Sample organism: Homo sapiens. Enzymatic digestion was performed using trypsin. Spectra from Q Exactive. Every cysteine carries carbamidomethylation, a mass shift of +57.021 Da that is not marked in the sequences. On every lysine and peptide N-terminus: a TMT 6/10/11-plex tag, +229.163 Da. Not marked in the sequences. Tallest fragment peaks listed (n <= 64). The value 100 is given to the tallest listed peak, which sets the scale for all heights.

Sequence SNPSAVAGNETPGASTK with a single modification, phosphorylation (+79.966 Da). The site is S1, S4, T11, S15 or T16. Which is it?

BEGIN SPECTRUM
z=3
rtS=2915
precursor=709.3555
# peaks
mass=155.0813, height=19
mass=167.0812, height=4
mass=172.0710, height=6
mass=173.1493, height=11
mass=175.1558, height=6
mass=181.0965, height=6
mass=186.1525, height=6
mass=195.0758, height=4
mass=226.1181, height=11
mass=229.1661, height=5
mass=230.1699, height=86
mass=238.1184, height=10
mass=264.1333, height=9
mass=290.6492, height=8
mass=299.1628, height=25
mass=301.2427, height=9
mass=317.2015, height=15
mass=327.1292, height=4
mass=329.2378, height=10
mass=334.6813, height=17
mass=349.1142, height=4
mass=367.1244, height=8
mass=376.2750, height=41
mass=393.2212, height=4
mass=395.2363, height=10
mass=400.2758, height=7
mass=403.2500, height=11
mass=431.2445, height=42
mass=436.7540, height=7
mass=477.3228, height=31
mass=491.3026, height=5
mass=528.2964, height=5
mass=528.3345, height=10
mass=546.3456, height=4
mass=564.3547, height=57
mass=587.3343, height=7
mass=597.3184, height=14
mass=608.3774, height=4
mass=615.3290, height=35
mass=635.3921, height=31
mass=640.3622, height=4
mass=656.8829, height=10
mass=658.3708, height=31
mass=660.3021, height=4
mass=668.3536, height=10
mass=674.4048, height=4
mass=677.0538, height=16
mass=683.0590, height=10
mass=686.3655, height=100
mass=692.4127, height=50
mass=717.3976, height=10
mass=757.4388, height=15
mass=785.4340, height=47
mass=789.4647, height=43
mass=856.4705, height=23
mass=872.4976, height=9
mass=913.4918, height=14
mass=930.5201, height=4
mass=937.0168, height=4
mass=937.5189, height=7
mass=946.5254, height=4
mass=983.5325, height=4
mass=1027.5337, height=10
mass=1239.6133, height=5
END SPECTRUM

The observation of y3 at 564.3547, y5 at 692.4127 and y6 at 789.4647 is consistent with T11 and inconsistent with S15. It is T11, and not T16, that fits y3 at 564.3547, y5 at 692.4127 and y6 at 789.4647. Checked against b4 at 615.3290, b5 at 686.3655 and b6 at 785.4340: T11 fits, no fit for S4. Modification site T11, peptide SNPSAVAGNET(+79.97)PGASTK.

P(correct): 99%
Labelled peaks: 376.2750 -> y1; 477.3228 -> y2; 564.3547 -> y3; 635.3921 -> y4; 692.4127 -> y5; 789.4647 -> y6; 395.2363 -> y6++; 317.2015 -> b1; 431.2445 -> b2; 528.2964 -> b3; 615.3290 -> b4; 686.3655 -> b5; 785.4340 -> b6; 856.4705 -> b7; 913.4918 -> b8; 1027.5337 -> b9; 546.3456 -> y3-H2O; 674.4048 -> y5-H2O; 872.4976 -> y7-H3PO4; 436.7540 -> y7-H3PO4++; 597.3184 -> b4-H2O; 668.3536 -> b5-H2O; 1239.6133 -> b11-H3PO4; 403.2500 -> a2; 587.3343 -> a4; 658.3708 -> a5; 757.4388 -> a6; 155.0813 -> PG internal; 172.0710 -> GN internal; 226.1181 -> PGA internal; 230.1699 -> cleaved tag